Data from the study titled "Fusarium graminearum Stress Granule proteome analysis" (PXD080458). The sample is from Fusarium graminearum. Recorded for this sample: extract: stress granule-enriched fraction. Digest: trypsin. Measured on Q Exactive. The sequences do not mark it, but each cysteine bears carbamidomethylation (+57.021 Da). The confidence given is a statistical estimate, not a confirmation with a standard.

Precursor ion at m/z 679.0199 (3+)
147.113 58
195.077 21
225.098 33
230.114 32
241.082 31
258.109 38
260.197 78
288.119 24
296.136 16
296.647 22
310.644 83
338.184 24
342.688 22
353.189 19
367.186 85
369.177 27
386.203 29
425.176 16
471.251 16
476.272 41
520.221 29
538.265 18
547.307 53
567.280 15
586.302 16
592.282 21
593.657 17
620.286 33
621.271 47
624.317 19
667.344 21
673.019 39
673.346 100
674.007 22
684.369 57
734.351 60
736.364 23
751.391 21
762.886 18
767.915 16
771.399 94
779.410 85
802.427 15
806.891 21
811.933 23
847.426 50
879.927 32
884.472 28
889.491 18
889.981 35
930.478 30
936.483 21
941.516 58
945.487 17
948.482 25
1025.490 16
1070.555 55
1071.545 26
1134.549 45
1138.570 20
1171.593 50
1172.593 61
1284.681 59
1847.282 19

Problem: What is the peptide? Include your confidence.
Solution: QEGVSHLLTEGLSHASELK, secure, 99%

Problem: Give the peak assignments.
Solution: 673.346 is prec-NH3+++; 771.399 is y7; 367.186 is b7-H2O++; 310.644 is b6-H2O++; 260.197 is y2; 1172.593 is y11 isotope; 734.351 is b7-NH3; 1284.681 is y12; 941.516 is y9; 147.113 is y1; 684.369 is y6; 1070.555 is y10; 547.307 is y5; 847.426 is b8-NH3; 1171.593 is y11; 1134.549 is b11-NH3; 476.272 is y4; 673.019 is prec-H2O+++; 258.109 is b2; 225.098 is int(SH); 620.286 is b6-H2O; 879.927 is b17-NH3++; 230.114 is a2; 241.082 is b2-NH3; 386.203 is y7++; 948.482 is b9-NH3; 338.184 is int(SHL); 288.119 is int(TEG); 736.364 is b14-NH3++; 342.688 is y6++; 667.344 is y6-NH3; 624.317 is b12-NH3++; 945.487 is y18-NH3++; 767.915 is y14++; 296.136 is int(SHA); 586.302 is y11++; 471.251 is y9++; 425.176 is int(HASE); 802.427 is y15-H2O++; 567.280 is b11-H2O++

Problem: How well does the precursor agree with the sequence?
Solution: The theoretical value, m/z 679.0200, yields a relative error of -0.2 ppm.

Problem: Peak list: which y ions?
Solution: y1, y2, y4, y5, y6, y7, y9, y10, y11, y12 and y14.

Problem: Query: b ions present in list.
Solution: b2.

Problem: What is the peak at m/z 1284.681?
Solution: m/z 1284.681 = y12; the last 12 residues (LTEGLSHASELK), charge 1+.